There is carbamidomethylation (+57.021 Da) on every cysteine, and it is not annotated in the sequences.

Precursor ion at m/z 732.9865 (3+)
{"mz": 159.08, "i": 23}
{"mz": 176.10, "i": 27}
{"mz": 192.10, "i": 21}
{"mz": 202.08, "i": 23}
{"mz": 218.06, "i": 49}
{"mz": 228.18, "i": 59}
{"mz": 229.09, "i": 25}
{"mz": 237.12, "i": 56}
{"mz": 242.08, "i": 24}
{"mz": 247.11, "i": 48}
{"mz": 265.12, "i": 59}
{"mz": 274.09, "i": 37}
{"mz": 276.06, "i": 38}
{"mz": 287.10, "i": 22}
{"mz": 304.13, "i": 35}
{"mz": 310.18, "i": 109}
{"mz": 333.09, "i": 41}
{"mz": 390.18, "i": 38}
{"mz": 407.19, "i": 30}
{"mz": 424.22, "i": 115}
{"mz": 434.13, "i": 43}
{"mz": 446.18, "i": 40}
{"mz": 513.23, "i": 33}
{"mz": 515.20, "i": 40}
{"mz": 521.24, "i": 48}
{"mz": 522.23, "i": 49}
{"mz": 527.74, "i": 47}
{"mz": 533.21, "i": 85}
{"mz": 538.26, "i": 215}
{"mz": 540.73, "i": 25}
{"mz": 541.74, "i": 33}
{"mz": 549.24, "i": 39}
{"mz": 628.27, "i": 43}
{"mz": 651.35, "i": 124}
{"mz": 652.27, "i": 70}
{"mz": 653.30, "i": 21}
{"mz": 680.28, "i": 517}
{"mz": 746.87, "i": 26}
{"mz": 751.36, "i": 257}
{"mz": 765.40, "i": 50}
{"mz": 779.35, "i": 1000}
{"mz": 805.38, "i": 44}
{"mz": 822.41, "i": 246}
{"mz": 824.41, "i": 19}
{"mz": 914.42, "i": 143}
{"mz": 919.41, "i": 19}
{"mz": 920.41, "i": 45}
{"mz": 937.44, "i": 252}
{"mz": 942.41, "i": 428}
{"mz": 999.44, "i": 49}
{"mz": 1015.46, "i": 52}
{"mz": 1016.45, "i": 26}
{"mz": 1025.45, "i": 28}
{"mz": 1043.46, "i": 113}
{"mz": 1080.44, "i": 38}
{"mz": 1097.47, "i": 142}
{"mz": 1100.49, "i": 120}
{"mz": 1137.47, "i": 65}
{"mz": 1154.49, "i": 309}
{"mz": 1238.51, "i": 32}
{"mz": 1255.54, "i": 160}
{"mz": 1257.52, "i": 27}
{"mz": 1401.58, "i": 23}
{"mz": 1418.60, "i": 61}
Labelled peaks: 310.18 y2; 424.22 y3; 538.26 y4; 651.35 y5; 765.40 y6; 822.41 y7; 937.44 y8; 1097.47 y9; 549.24 y9 2+; 1154.49 y10; 1255.54 y11; 628.27 y11 2+; 1418.60 y12; 446.18 b3; 533.21 b4; 680.28 b5; 779.35 b6; 390.18 b6 2+; 942.41 b7; 1043.46 b8; 522.23 b8 2+; 1100.49 b9; 407.19 y3-NH3; 521.24 y4-NH3; 805.38 y7-NH3; 920.41 y8-NH3; 1080.44 y9-NH3; 540.73 y9-NH3 2+; 1137.47 y10-NH3; 1238.51 y11-NH3; 1401.58 y12-NH3; 515.20 b4-H2O; 1025.45 b8-H2O; 513.23 b8-H2O 2+; 541.74 b9-H2O 2+; 751.36 a6; 914.42 a7; 1015.46 a8; 159.08 internal-TG; 218.06 internal-GC; 229.09 internal-NN; 237.12 internal-YT-CO; 247.11 internal-YT-H2O; 265.12 internal-YT; 276.06 internal-CD; 287.10 internal-DGN; 333.09 internal-GCD; 434.13 internal-TGCD
Candidate sequences:
1. RCESFVYTGCDGNLNNYK, probability 0.99
PTMs: only the fixed ones | Monoisotopic mass: 2195.9364 Da | Explained intensity: 91% | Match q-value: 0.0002 | Protein match: Serine peptidase inhibitor, Kunitz type 4 (SPINT4, A0A5F5PRM3) | Taxon: Equus caballus | Order taken from the database: R1-E3, Y17-K18

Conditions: Organism: Equus caballus. Recorded for this sample: material: seminal plasma. Peptides were generated by digestion with trypsin. These are HCD spectra acquired on Q Exactive HF.